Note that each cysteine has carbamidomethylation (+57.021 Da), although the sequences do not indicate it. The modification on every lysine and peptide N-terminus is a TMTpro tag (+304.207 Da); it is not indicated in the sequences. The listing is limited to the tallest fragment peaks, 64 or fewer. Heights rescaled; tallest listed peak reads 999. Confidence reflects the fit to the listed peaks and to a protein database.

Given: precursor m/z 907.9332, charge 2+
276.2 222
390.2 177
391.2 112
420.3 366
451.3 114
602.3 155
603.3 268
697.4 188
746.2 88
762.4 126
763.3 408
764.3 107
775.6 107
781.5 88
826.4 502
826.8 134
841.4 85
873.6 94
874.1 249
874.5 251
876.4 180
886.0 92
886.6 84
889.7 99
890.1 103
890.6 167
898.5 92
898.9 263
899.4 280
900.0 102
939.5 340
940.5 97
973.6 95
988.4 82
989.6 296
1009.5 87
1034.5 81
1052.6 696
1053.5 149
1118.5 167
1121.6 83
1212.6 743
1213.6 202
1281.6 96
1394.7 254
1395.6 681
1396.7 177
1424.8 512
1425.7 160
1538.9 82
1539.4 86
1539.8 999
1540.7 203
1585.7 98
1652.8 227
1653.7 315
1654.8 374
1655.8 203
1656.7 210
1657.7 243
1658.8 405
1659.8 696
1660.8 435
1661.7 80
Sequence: DNYELLCPDN[+0.9840]TR (confidence 98%)
Modified residues: deamidation on N10; Elemental formula: C70[13C]7H120N18[15N]2O28S; Calculated mass: 1813.8477 Da; Intensity explained: 55%; Measured neutral mass: 1813.852 Da; Residues whose order the peaks leave open: P8-D9, T11-R12
Fragment assignments: [(276.2, "y2"), (391.2, "y3"), (420.3, "b1"), (603.3, "y5"), (697.4, "b3"), (763.3, "y6"), (764.3, "y6 iso1"), (826.4, "b4"), (876.4, "y7"), (898.9, "precursor-H2O++"), (939.5, "b5"), (940.5, "b5 iso1"), (989.6, "y8"), (1034.5, "b6-H2O"), (1052.6, "b6"), (1053.5, "b6 iso1"), (1118.5, "y9"), (1212.6, "b7"), (1213.6, "b7 iso1"), (1281.6, "y10"), (1395.6, "y11"), (1396.7, "y11 iso1"), (1424.8, "b9"), (1425.7, "b9 iso1"), (1539.8, "b10"), (1540.7, "b10 iso1")]

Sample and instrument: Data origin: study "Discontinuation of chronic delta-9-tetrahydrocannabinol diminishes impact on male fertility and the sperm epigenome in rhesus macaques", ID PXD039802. Taxon: Macaca mulatta. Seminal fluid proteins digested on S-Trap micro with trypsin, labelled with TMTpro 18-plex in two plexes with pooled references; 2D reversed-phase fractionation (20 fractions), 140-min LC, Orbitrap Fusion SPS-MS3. Sample conditions: run type: fraction series; material: seminal fluid; mixed conditions: pre-THC, moderate THC, heavy THC and post-discontinuation samples plus pooled reference. Protein digestion was performed with trypsin. Tandem mass spectra were obtained on Orbitrap Fusion. Fragment masses are of low resolution, good to about 0.5 m/z.